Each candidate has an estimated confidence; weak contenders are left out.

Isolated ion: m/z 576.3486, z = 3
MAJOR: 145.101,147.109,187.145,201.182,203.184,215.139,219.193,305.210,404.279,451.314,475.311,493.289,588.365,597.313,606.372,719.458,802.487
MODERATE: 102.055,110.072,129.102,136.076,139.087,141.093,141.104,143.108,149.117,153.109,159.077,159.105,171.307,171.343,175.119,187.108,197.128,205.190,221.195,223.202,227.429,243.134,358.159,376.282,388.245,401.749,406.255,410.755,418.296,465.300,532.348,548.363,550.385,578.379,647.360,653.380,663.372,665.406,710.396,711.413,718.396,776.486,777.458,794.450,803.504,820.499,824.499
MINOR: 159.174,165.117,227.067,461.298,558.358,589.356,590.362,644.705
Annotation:
ion	m/z
immonium E	102.055
cleaved tag	305.210
int(LED)	358.159
b1	406.255
y1	451.314
a2	465.300
b2	493.289
y2	550.385
a3	578.379
b3-18	588.365
b3	606.372
y3	665.406
b4	719.458
y4	794.450
b5-18	802.487
b5	820.499
What it could be:
1) (itraq8)-TSLLTLEDVK(itraq8), probability 0.99
PTMs: an iTRAQ 8-plex tag on the N-terminus and an iTRAQ 8-plex tag on K10
Calculated mass: 1726.0338 Da
Precursor mass error: -5.7 ppm
Share of listed intensity explained: 34%
Cleavages seen: 9 of 9
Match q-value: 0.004
Order taken from the database: none

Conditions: The material is from Capra hircus. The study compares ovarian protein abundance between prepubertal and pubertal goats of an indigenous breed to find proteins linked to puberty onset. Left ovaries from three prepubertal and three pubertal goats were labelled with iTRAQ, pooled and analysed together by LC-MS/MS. Conditions of this sample: strain: Anhui white goat; material: ovary; itraq mix: prepubertal and pubertal ovaries. For digestion, trypsin was used. The data come from Q Exactive HF.